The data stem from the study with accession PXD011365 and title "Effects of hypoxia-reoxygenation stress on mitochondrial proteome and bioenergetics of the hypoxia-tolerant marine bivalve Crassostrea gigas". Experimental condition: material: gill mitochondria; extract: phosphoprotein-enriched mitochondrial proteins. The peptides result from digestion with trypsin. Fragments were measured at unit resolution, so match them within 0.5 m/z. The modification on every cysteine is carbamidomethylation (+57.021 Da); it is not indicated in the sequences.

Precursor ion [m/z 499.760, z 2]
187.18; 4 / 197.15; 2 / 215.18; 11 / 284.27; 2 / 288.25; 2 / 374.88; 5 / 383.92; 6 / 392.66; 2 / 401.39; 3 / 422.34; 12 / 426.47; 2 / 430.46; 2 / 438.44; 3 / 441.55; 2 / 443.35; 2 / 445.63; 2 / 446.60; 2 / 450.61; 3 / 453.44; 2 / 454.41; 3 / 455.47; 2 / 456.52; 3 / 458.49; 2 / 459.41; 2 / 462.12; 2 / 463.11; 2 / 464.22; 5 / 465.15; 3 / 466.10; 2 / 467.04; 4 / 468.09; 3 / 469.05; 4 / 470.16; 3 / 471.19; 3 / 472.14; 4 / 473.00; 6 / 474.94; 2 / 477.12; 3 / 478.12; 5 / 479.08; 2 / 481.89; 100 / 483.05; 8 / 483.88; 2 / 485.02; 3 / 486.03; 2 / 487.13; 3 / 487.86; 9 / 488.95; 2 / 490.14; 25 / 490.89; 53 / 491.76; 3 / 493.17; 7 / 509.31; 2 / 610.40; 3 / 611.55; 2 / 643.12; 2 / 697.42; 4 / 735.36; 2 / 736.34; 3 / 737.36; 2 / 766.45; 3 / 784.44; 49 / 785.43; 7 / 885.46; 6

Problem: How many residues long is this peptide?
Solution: 9 amino acid residues.

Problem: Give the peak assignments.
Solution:
  187.18 a2
  197.15 b2-H2O
  215.18 b2
  490.14 b5
  490.89 parent-H2O 2+
  509.31 y4
  610.40 y5
  697.42 y6
  766.45 y7-H2O
  784.44 y7
  785.43 y7 isotope
  885.46 y8

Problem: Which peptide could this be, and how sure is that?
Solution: ITSSTAYQK (firm)

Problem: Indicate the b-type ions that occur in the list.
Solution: b2 and b5.

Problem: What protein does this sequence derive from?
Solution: Tumor protein D54 (CGI_10024680, K1R5P2), residues 158 to 166 (not unique: other genes encoding it, 2).

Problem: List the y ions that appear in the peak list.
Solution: y4, y5, y6, y7 and y8.

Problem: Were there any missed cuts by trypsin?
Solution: Zero missed sites.